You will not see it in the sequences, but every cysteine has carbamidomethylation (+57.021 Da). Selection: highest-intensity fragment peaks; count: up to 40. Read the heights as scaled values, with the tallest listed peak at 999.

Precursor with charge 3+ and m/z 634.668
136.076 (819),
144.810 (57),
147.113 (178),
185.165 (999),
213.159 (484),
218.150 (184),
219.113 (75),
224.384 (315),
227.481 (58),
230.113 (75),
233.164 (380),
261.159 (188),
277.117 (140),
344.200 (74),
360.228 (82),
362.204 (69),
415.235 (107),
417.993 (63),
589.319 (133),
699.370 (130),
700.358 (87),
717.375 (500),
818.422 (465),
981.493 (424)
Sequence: VIFITAFEYTQEEIAK 0.99
Chemical formula: C90H136N18O27; Calculated monoisotopic mass: 1900.9822 Da; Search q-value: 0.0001; Neutral mass: 1900.982 Da; Order not shown by the fragments: V1-I2, I4-E8, E12-I14
Ions assigned: Y immonium 136.076, y1 147.113, a2 185.165, b2 213.159, y2 218.150, int(AF) 219.113, int(TQ) 230.113, int(IF-CO) 233.164, int(IF) 261.159, int(FE) 277.117, b3 360.228, int(FIT) 362.204, y5 589.319, y6-H2O 699.370, y6 717.375, y7 818.422, y8 981.493

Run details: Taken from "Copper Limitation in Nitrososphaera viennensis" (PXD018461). Origin (species): Nitrososphaera viennensis EN76. Sample conditions: strain: EN76; material: cells; treatment: copper limitation (TETA chelator); time: 13 days; extract: TRIzol protein extract. Protease used: trypsin. The mass spectrometer was Q Exactive Plus. Fragment peaks have been charge-reduced to 1+ wherever their charge could be determined.